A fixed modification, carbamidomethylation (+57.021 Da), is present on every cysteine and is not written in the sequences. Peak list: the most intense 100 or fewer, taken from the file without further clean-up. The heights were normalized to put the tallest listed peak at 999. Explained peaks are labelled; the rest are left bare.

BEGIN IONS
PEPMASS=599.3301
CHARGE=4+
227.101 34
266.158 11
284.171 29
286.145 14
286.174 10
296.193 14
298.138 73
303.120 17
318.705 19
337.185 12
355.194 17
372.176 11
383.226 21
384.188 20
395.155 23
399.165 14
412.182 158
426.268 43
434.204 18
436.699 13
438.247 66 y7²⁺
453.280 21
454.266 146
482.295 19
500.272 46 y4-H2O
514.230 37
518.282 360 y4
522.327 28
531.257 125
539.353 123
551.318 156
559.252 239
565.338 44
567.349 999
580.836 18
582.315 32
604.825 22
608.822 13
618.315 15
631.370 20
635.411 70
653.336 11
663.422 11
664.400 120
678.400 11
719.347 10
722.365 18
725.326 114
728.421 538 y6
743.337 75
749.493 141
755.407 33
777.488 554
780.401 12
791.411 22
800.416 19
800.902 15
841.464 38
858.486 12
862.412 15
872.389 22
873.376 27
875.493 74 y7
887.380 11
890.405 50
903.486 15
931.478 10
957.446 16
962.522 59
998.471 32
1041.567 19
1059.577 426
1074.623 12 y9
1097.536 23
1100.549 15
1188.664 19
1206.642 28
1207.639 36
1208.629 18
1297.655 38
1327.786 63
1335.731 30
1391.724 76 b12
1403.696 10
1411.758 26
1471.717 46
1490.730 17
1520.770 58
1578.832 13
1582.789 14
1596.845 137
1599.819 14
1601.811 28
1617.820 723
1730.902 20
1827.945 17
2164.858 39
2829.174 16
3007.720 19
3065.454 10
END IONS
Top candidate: YSKNVIMEELIAKFLPEELK
Certainty: 0.60
Runners-up: YSKNVIMEELIAKFPLEELK (prob. 0.30)

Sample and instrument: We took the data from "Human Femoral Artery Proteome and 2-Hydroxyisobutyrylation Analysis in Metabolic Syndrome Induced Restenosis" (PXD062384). Source organism: Homo sapiens. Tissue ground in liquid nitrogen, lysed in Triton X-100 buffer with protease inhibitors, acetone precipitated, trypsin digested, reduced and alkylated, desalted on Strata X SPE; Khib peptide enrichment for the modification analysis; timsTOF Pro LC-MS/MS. Protease used: trypsin. The peptides were measured on timsTOF Pro. The software merged each recognised isotope cluster into one peak at charge 1.